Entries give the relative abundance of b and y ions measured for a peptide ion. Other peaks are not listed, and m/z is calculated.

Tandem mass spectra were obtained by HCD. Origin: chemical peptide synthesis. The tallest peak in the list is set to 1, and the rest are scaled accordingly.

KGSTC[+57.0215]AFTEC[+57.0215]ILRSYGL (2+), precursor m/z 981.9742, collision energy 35
"186.12","0.19" b2
"189.12","0.04" y2
"273.16","0.18" b3
"352.19","0.05" y3
"374.20","0.09" b4
"534.23","0.14" b5
"595.32","0.37" y5
"605.27","0.20" b6
"708.40","0.33" y6
"752.34","0.21" b7
"762.87","0.23" b13^2+
"806.38","0.10" b14^2+
"821.49","0.15" y7
"853.39","0.05" b8
"887.92","0.16" b15^2+
"916.43","0.08" b16^2+
"981.52","1.00" y8
"1110.56","0.39" y9
"1142.46","0.08" b10
"1211.61","0.68" y10
"1255.54","0.07" b11
"1358.68","0.49" y11
"1429.71","0.34" y12
"1589.75","0.09" y13

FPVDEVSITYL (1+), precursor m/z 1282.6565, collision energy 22
"459.22","0.05" b4
"588.27","0.17" b5
"687.33","0.64" b6
"774.37","0.25" b7
"824.44","0.04" y7
"887.45","1.00" b8
"988.50","0.56" b9
"1151.56","0.56" b10

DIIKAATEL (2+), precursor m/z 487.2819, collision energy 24
"132.10","0.70" y1
"229.12","0.58" b2
"261.14","0.08" y2
"342.20","0.09" b3
"357.21","0.03" b7^2+
"362.19","0.06" y3
"373.23","0.04" y7^2+
"421.73","0.05" b8^2+
"504.27","0.04" y5
"541.33","0.04" b5
"612.37","0.11" b6
"632.36","0.29" y6
"713.42","0.16" b7
"745.45","1.00" y7
"842.46","0.56" b8

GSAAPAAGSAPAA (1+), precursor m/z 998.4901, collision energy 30
"216.10","0.07" b3
"258.14","0.94" y3
"287.14","0.24" b4
"329.18","0.20" y4
"384.19","0.53" b5
"455.22","1.00" b6
"526.26","0.62" b7
"544.27","0.11" y7
"583.28","0.23" b8
"670.32","0.41" b9
"712.36","0.63" y9
"741.35","0.51" b10
"783.40","0.06" y10
"909.44","0.06" b12

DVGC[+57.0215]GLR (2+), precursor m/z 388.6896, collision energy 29
"175.12","0.05" y1
"215.10","0.09" b2
"253.13","0.01" y4^2+
"345.22","0.08" y3
"505.26","0.07" y4
"562.28","1.00" y5